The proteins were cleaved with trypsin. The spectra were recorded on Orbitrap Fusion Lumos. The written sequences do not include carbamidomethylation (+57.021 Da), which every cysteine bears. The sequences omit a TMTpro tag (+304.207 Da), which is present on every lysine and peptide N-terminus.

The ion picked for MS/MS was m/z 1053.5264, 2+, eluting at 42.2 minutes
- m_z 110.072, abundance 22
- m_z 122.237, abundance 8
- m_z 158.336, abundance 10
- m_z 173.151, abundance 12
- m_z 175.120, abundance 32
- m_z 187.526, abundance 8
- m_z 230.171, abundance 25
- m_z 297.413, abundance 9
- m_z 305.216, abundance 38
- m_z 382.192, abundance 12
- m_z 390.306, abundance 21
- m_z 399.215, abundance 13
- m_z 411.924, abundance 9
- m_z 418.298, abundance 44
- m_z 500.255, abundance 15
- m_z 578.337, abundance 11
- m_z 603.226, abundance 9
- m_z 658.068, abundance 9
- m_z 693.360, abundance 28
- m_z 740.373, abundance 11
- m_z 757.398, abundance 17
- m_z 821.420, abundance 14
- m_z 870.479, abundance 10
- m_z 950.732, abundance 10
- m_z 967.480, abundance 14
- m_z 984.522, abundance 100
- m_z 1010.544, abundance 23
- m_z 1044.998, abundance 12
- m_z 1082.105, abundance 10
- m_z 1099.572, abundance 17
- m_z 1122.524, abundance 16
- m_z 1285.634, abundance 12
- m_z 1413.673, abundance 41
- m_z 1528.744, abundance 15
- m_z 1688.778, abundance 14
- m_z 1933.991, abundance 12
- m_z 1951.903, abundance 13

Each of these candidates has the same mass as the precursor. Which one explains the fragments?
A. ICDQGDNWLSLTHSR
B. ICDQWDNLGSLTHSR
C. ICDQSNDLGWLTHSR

ICDQWDNLGSLTHSR (B). Matched b and y fragment ions: 11 for A, 15 for B and 11 for C.

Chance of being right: 0.99
Fragment ions:
984.522  y_9
418.298  b_1
1413.673  y_12
305.216  tag ion
175.120  y_1
693.360  b_3
110.072  immonium H
390.306  a_1
757.398  y_7
1122.524  b_6
1528.744  y_13
500.255  y_4
821.420  b_4
1688.778  y_14
967.480  y_9-NH3
399.215  y_3
1285.634  y_11
1044.998  parent-NH3++
578.337  b_2
740.373  y_7-NH3
870.479  y_8